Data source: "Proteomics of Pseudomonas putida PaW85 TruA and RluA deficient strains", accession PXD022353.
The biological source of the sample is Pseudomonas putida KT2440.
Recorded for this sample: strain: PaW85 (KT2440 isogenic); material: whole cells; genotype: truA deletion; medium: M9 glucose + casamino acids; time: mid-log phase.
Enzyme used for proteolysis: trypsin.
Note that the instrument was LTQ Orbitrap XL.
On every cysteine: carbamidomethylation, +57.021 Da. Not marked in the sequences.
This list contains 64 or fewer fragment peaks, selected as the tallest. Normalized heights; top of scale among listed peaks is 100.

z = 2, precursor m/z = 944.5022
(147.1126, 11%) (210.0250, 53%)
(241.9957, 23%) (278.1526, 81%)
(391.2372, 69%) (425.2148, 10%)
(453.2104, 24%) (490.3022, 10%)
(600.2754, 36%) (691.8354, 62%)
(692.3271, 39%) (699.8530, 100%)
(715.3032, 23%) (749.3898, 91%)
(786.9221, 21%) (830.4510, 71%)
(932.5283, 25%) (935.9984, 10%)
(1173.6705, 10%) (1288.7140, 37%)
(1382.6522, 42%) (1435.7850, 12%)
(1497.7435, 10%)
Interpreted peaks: 147.1126 y1, 278.1526 y2, 391.2372 y3, 425.2148 a4, 453.2104 b4, 490.3022 y4, 600.2754 b5, 699.8530 b12²⁺, 715.3032 b6, 749.3898 b13²⁺, 786.9221 y13²⁺, 830.4510 y14²⁺, 932.5283 y8, 935.9984 precursor-NH3²⁺, 1288.7140 y11, 1435.7850 y12, 1497.7435 b13
Sequences that fit: {"VESHFDKITNVQVIMK": "very strong"}
Theoretical neutral mass: 1886.9924 Da
Mass error: -1.4 ppm
Backbone bonds with an ion: 10 of 15
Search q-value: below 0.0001
From protein: Ribosome hibernation promoting factor (hpf, P0A147)
Location: 27-42
Protein's organism: Pseudomonas putida
Residues whose order the peaks leave open: V1-E2, K7-I8, T9-Q12